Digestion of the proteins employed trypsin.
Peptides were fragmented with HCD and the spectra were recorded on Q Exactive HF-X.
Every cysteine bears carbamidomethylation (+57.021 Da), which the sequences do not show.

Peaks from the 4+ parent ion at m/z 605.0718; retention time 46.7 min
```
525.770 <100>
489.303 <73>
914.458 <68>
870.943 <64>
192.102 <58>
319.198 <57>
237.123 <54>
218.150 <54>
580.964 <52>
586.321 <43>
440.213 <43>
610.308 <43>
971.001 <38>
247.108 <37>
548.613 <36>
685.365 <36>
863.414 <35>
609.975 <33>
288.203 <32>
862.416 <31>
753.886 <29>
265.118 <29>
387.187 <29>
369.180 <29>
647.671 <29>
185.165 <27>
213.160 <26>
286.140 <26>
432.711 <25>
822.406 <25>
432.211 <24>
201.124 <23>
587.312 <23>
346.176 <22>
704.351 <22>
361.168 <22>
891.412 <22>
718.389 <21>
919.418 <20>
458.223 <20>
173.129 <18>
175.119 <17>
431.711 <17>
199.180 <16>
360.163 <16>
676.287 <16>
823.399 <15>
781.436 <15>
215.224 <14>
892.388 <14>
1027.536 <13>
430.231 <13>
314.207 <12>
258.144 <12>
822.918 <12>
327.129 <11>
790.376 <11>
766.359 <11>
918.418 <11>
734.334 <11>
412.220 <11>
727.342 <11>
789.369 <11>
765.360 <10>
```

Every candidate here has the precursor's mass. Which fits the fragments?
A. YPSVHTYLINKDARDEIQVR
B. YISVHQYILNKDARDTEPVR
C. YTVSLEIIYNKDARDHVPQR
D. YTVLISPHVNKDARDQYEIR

Select D (YTVLISPHVNKDARDQYEIR). Match counts for b and y ions: 1 for A, 3 for B, 5 for C and 17 for D.

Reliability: very high
Labelled peaks:
525.77 y8++
914.46 y15++
870.94 y14++
237.12 a2
580.96 y14+++
610.31 y15+++ iso1
971.00 y16++
247.11 b2-H2O
548.61 y13+++
685.37 y17+++
609.98 y15+++
288.20 y2
753.89 y12++
265.12 b2
647.67 y16+++
185.17 internal VL-CO
213.16 internal VL
201.12 internal TV
346.18 b3-H2O
704.35 y11++
718.39 y18+++
173.13 internal TV-CO
175.12 y1
823.40 y6
1027.54 y17++
314.21 internal TVL